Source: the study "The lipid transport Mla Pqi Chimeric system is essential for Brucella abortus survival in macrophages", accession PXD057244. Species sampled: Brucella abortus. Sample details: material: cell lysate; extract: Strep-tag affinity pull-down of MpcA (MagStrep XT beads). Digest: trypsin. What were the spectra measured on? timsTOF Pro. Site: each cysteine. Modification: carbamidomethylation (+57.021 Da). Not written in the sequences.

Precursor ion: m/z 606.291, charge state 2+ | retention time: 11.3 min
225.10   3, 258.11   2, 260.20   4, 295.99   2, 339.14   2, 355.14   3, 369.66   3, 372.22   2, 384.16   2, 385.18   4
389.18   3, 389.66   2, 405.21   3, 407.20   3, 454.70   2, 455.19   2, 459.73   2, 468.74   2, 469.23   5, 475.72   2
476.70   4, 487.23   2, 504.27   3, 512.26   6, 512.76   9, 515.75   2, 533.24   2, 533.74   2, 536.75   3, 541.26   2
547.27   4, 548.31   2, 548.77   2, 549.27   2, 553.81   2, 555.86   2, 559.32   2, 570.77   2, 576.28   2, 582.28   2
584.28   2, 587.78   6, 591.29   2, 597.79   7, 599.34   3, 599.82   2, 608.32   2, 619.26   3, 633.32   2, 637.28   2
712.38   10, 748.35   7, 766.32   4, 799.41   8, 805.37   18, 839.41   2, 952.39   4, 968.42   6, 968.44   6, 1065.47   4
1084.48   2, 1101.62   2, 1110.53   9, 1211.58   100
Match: TSSHSHEWLK [0.99]
Mods: none; Monoisotopic mass: 1210.5731 Da; Explained intensity: 54%; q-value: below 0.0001; Taxon: Brucella abortus; Precursor neutral mass: 1210.567 Da
Peak annotations:
225.10   3 unassigned, 258.11   2 b3-H2O, 260.20   4 y2, 295.99   2 unassigned, 339.14   2 unassigned, 355.14   3 unassigned, 369.66   3 unassigned, 372.22   2 unassigned, 384.16   2 unassigned, 385.18   4 unassigned
389.18   3 unassigned, 389.66   2 unassigned, 405.21   3 unassigned, 407.20   3 unassigned, 454.70   2 unassigned, 455.19   2 unassigned, 459.73   2 y7-H2O^2, 468.74   2 y7^2, 469.23   5 unassigned, 475.72   2 unassigned
476.70   4 b8^2, 487.23   2 unassigned, 504.27   3 unassigned, 512.26   6 y8^2, 512.76   9 unassigned, 515.75   2 unassigned, 533.24   2 b9^2, 533.74   2 unassigned, 536.75   3 unassigned, 541.26   2 unassigned
547.27   4 unassigned, 548.31   2 unassigned, 548.77   2 unassigned, 549.27   2 unassigned, 553.81   2 unassigned, 555.86   2 unassigned, 559.32   2 unassigned, 570.77   2 unassigned, 576.28   2 unassigned, 582.28   2 unassigned
584.28   2 unassigned, 587.78   6 unassigned, 591.29   2 unassigned, 597.79   7 precursor-NH3^2, 599.34   3 unassigned, 599.82   2 unassigned, 608.32   2 unassigned, 619.26   3 b6-H2O, 633.32   2 unassigned, 637.28   2 b6
712.38   10 y5, 748.35   7 unassigned, 766.32   4 b7, 799.41   8 y6, 805.37   18 unassigned, 839.41   2 unassigned, 952.39   4 b8, 968.42   6 unassigned, 968.44   6 unassigned, 1065.47   4 b9
1084.48   2 unassigned, 1101.62   2 unassigned, 1110.53   9 y9, 1211.58   100 precursor
Probably co-isolated: DKYGDEVETR (2+, m/z 606.28): y3 (405.21), y5 (633.32), y6 (748.35), y7 (805.37), y8 (968.44)